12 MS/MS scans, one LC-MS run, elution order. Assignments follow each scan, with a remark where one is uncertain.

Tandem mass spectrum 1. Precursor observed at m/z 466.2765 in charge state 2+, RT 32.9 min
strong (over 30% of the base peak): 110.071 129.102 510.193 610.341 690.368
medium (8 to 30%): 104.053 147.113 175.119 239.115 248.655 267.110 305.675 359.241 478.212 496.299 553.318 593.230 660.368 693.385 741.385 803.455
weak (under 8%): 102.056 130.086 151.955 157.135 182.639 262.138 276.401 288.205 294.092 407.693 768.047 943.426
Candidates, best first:
#1 KIVLSEDK (0.90)
Elemental formula: C41H74N10O14
Fragment ions: y1 147.113, y2 262.138, y4 478.212, y6 690.368, y7 803.455, y1-H2O 129.102, y1-NH3 130.086, Imm-E 102.056
Probable co-eluting peptide: HEAGDM(ox)MGGHAIR (3+, m/z 466.54): y1 175.119, b2 267.110, y2 288.205, y3 359.241, y4 496.299, b5 510.193, y5 553.318, y6 610.341, y7 741.385

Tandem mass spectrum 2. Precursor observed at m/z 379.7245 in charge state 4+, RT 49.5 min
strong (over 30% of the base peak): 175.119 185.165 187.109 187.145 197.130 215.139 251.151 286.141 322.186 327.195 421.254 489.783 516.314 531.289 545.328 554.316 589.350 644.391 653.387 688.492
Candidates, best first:
#1 LHAVVETLVNHRK (0.90)
Elemental formula: C67H114N22O18
Fragment ions: y4 554.316, y5 653.387, y5 2+ 327.195, b2 251.151, b3 322.186, b4 421.254, y8-H2O 2+ 489.783, y10-NH3 2+ 589.350, internal-TL-CO 187.145, internal-TL-H2O 197.130, internal-TL 215.139

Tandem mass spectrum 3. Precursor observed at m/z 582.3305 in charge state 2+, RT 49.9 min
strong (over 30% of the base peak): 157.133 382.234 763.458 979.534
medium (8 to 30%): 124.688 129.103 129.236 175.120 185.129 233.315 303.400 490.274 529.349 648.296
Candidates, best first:
#1 IASEPHILQR (0.90)
Elemental formula: C51H86N16O15
Fragment ions: y1 175.120, y4 529.349, y6 763.458, y6 2+ 382.234, y8 979.534, y8 2+ 490.274, b2 185.129, a2 157.133

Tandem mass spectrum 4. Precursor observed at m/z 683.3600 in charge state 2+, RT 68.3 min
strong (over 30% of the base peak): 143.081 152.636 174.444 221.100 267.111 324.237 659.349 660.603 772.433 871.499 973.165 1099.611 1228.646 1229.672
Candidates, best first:
#1 HEDLVLGEQIGR (0.90)
Elemental formula: C58H96N18O20
Fragment ions: y6 659.349, y7 772.433, y8 871.499, y10 1099.611, y11 1228.646, b2 267.111

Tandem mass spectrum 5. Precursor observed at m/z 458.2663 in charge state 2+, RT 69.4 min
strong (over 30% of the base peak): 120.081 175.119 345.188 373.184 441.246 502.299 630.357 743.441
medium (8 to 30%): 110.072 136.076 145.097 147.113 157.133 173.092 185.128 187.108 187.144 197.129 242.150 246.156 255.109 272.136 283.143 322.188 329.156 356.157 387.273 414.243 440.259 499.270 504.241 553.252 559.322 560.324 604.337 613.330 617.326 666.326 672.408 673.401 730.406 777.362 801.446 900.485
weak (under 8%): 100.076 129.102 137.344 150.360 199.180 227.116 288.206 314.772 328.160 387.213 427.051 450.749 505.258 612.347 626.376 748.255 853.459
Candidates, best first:
#1 ATIQDVLR (0.50)
#2 ATLQDVIR (0.50)
Fragment ions (best match): y1 175.119, y2 288.206, y3 387.273, y4 502.299, y5 630.357, y6 743.441, b2 173.092, y5-H2O 612.347, y5-NH3 613.330, a2 145.097

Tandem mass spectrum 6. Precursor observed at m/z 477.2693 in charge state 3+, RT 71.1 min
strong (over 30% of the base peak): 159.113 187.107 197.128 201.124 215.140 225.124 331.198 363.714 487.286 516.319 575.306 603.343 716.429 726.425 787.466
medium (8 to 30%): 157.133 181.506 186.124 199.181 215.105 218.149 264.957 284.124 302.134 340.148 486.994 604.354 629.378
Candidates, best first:
#1 ELDVSVALSGKPSK (0.90)
Elemental formula: C62H108N16O22
Fragment ions: y3 331.198, y5 516.319, y6 603.343, y7 716.429, y8 787.466, y10 2+ 487.286, b2-H2O 225.124, b3-H2O 340.148, a2 215.140, internal-DVS-H2O 284.124, internal-DVS 302.134

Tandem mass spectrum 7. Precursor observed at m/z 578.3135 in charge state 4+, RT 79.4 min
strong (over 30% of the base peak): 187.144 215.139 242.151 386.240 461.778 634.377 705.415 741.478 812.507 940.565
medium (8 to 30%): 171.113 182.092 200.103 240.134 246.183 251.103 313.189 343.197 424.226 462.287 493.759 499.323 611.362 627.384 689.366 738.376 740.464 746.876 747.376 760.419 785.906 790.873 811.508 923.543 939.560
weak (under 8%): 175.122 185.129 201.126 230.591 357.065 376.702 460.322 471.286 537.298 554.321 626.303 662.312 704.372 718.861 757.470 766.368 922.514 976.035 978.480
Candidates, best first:
#1 GLALDGQLKHEDTNLASSTIVK (0.90)
Elemental formula: C99H168N28O35
Fragment ions: y2 246.183, y6 634.377, y7 705.415, b2 171.113, b3 242.151, b14 2+ 746.876, b14 2+ iso1 747.376

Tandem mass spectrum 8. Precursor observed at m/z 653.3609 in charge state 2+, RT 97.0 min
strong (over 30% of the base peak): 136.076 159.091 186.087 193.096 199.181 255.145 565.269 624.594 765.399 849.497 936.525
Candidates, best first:
#1 NAALSAVVEIYR (0.90)
Elemental formula: C58H96N16O18
Fragment ions: y7 849.497, y8 936.525, b2 186.087, Imm-Y 136.076

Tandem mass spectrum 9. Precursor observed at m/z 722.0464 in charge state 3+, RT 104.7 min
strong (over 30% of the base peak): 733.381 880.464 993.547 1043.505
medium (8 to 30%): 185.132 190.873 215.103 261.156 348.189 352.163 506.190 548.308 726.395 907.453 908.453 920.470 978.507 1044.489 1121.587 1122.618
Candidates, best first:
#1 IIGAHFSPGLQYFGQSLSGGK (0.90)
Elemental formula: C100H150N26O28
Fragment ions: y3 261.156, y4 348.189, y6 548.308, y8 733.381, y10 1043.505, b7 726.395, b9 880.464, b10 993.547

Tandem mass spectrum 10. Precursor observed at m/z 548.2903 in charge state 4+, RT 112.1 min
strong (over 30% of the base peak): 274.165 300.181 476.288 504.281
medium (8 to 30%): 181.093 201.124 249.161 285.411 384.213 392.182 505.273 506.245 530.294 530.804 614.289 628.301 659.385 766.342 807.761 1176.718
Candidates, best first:
#1 LYDIEQQQITDALENIRK (0.60)
Fragment ions: y5 659.385, y9 2+ 530.294, b3 392.182, b4 505.273, a2 249.161

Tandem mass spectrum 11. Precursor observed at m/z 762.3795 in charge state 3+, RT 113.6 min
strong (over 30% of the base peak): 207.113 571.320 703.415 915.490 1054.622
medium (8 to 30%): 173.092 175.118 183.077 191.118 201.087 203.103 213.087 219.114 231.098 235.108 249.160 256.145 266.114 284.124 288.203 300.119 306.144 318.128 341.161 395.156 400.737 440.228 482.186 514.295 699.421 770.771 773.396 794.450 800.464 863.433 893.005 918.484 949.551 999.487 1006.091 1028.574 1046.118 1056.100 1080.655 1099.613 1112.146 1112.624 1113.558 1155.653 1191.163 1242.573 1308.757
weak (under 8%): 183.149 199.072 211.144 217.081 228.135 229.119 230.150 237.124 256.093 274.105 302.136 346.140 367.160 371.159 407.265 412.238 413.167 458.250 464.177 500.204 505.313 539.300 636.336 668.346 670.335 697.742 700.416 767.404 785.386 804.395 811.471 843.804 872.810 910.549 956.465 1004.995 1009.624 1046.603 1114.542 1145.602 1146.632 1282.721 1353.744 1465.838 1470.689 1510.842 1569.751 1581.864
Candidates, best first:
#1 LYPWGVVEVENPEHNDFLK (0.90)
Elemental formula: C107H153N25O31
Fragment ions: y3 407.265, y5 636.336, y6 773.396, y8 999.487, y10 1242.573, y12 1470.689, y13 1569.751, y13 2+ 785.386, y15 2+ 863.433, y16 2+ 956.465, y17 2+ 1004.995, y17 3+ 670.335, a2 249.160
Probable co-eluting peptide: EATESFASDPILYRPVAVALDTKGPEIR (4+, m/z 762.15): y1 175.118, b2 201.087, y2 288.203, b3 302.136, y4 514.295, y5 571.320, y7 800.464, y8 915.490, y9 1028.574, y10 1099.613, y14 1465.838

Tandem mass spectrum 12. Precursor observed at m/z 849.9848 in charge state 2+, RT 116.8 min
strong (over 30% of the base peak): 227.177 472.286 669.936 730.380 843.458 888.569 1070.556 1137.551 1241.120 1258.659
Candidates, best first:
#1 ILTLTSNLLEEPLSR (0.90)
Elemental formula: C75H131N19O25
Fragment ions: y4 472.286, y6 730.380, y7 843.458, y11 1258.659, b2 227.177

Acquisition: Taxonomy: Mus musculus. Digestion enzyme: trypsin. The peptide ions were fragmented by HCD; the mass spectrometer was Orbitrap Exploris 480.